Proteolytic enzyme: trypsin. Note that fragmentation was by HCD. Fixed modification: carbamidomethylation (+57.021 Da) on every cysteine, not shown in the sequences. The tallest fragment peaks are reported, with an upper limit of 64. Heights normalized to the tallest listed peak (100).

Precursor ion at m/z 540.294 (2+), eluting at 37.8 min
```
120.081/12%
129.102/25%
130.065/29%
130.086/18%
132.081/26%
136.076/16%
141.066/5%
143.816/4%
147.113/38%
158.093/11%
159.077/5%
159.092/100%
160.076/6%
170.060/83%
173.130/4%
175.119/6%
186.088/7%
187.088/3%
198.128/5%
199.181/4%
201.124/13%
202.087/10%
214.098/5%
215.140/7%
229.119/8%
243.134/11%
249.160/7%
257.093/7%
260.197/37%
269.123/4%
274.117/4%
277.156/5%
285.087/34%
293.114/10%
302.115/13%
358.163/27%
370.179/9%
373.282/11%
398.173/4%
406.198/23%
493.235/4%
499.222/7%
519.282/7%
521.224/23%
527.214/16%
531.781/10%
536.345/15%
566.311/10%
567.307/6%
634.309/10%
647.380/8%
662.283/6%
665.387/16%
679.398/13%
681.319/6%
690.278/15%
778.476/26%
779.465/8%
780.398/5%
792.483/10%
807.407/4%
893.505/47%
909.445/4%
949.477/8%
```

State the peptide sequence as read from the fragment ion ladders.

Precursor m/z = 540.294, charge = 2+, neutral mass = 1078.573 Da.

Series: y; read from: C-terminus; start: water plus a proton (19.018):
y1 147.113: +128.095 = K
y2 260.197: +113.084 = L/I
y3 373.282: +113.085 = L/I
y4 536.345: +163.063 = Y
y5 665.387: +129.042 = E
y6 778.476: +113.089 = L/I
y7 893.505: +115.029 = D
Gap between the last y ion and the whole peptide (MH+): 186.08 = W

For the matched peptide, WDIEYILK, the calculated mass is 1078.570 Da. These steps cannot tell L from I.

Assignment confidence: 0.99
Peak labels: y1 = 147.11; y2 = 260.20; y3 = 373.28; y4 = 536.35; y5 = 665.39; y6 = 778.48; y7 = 893.51; b2 = 302.12; y1-H2O = 129.10; y1-NH3 = 130.09; y5-H2O = 647.38; a2 = 274.12; p-NH3 2+ = 531.78; DIE internal = 358.16; IEY internal = 406.20; IEYI internal = 519.28; DIEY internal = 521.22; Y immonium = 136.08; W immonium = 159.09